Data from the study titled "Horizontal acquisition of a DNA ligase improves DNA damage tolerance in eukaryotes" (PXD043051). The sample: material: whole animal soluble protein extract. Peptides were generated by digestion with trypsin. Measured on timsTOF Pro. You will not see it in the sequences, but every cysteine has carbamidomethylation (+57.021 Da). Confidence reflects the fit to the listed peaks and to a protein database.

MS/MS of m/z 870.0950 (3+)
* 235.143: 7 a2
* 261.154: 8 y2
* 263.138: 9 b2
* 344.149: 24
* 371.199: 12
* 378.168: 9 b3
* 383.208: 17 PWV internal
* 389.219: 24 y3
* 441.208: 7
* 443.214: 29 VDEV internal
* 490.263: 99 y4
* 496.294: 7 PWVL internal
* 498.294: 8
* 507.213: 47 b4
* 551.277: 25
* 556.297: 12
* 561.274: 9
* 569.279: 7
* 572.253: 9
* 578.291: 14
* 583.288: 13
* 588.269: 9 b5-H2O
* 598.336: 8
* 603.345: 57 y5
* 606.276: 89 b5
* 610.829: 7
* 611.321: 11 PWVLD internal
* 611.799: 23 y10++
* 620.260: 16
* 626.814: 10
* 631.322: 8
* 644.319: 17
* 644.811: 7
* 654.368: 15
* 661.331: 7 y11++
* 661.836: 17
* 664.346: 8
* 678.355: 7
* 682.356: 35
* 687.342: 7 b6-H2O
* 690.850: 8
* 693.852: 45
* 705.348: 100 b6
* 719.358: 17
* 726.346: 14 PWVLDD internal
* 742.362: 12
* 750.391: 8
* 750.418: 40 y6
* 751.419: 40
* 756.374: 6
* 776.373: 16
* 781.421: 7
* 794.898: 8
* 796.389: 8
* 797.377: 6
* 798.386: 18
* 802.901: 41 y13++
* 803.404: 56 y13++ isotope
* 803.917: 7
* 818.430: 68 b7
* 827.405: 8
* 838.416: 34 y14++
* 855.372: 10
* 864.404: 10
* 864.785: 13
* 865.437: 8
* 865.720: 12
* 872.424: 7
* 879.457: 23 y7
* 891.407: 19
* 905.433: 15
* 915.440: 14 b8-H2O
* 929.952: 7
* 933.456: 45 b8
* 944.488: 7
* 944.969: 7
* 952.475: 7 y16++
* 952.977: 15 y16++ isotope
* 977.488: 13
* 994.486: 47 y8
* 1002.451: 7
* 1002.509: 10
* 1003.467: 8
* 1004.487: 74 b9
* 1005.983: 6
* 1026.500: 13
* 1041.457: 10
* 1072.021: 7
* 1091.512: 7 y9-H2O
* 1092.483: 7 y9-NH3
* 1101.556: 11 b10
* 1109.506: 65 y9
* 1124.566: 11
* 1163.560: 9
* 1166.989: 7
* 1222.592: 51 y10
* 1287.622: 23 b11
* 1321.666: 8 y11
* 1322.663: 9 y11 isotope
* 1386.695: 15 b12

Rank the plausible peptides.
YVDEVVIDAPWVLDDEFLTQNK
Probability: 99%

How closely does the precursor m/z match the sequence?
By calculation the m/z is 870.0988, which means an error of -4.3 ppm.